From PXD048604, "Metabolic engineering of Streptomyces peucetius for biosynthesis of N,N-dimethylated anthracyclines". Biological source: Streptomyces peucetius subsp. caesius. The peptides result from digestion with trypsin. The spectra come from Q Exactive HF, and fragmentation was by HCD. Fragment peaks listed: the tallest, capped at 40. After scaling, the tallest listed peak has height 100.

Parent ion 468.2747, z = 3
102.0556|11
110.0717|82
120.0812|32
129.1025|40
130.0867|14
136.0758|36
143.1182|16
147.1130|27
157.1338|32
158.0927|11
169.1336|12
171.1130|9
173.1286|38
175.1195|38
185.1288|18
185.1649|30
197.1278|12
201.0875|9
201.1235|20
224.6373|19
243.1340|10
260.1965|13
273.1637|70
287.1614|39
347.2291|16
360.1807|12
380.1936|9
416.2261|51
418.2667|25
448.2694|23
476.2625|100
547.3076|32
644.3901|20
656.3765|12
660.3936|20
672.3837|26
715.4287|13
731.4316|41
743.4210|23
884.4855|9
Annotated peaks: y1 at 147.1130, y2 at 260.1965, y3 at 347.2291, y4 at 418.2667, y5 at 547.3076, y6 at 660.3936, y7 at 731.4316, b4 at 476.2625, b5++ at 287.1614, b6 at 672.3837, b7 at 743.4210, y1-H2O at 129.1025, y1-NH3 at 130.0867, y4-NH3++ at 201.1235, a4 at 448.2694, a6 at 644.3901, a7 at 715.4287, internal-VA-CO at 143.1182, internal-AL-CO at 157.1338, internal-PV-CO at 169.1336, internal-VA at 171.1130, internal-AL at 185.1288, internal-PV at 197.1278, internal-EA at 201.0875, internal-LE at 243.1340, E immonium at 102.0556, Y immonium at 136.0758
Peptide candidates: {"VRGYPVALEASLK": 0.99}
Intensity explained: 61% | Cleavages seen: 9 of 12 | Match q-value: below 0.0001 | Taxon: Streptomyces peucetius | Observed mass: 1401.802 Da